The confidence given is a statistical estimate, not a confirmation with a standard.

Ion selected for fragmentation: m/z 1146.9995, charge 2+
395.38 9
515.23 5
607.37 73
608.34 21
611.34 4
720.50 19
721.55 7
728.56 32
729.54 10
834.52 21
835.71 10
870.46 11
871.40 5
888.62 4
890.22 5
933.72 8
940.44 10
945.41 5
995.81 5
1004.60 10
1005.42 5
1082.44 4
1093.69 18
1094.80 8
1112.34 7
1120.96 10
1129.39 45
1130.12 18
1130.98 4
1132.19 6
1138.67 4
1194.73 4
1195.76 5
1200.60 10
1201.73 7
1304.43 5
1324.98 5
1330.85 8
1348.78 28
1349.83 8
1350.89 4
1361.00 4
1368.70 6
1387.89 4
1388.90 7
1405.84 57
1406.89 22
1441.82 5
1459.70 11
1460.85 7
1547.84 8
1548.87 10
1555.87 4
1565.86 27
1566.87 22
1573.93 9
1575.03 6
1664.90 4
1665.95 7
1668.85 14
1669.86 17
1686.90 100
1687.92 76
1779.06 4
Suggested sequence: C[Pyro-carbamidomethyl]AAGATNVC[Carbamidomethyl]GPGTC[Carbamidomethyl]VNLPDGYR
Posterior probability: 0.70
Other contenders: none
Precursor neutral mass: 2291.984 Da
Peak identities: {"395.38": "y(3)", "607.37": "y(5)", "720.50": "y(6)", "834.52": "y(7)", "933.72": "y(8)", "1093.69": "y(9)", "1194.73": "y(10)", "1348.78": "y(12)", "1405.84": "y(13)", "1565.86": "y(14)", "1664.90": "y(15)", "1779.06": "y(16)", "890.22": "y(16)(2+)", "940.44": "y(17)(2+)", "1004.60": "y(19)(2+)", "515.23": "b(6)", "728.56": "b(8)", "888.62": "b(9)", "945.41": "b(10)", "1200.60": "b(13)", "1459.70": "b(15)", "1573.93": "b(16)", "1686.90": "b(17)", "1330.85": "y(12)-H2O", "1387.89": "y(13)-H2O", "1388.90": "y(13)-NH3", "1547.84": "y(14)-H2O", "1548.87": "y(14)-NH3", "611.34": "b(7)-H2O", "870.46": "b(9)-H2O", "1082.44": "b(12)-NH3", "1441.82": "b(15)-H2O", "1555.87": "b(16)-H2O", "1668.85": "b(17)-H2O", "1669.86": "b(17)-NH3", "608.34": "y(5) iso1", "721.55": "y(6) iso1", "729.54": "b(8) iso1", "835.71": "y(7) iso1", "1094.80": "y(9) iso1", "1201.73": "b(13) iso1", "1349.83": "y(12) iso1", "1406.89": "y(13) iso1", "1460.85": "b(15) iso1", "1566.87": "y(14) iso1", "1575.03": "b(16) iso1", "1687.92": "b(17) iso1"}

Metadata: The analysed material came from Homo sapiens. The sample: material: carotid atherosclerotic plaque tissue; clinical group: carotid atherosclerosis; method: SDS-PAGE in-gel tryptic digest, label-free LC-MS/MS; fraction: gel band 1. Proteins were subjected to digestion with trypsin. Fragmented using CID. Fragments were measured at unit resolution, so match them within 0.5 m/z.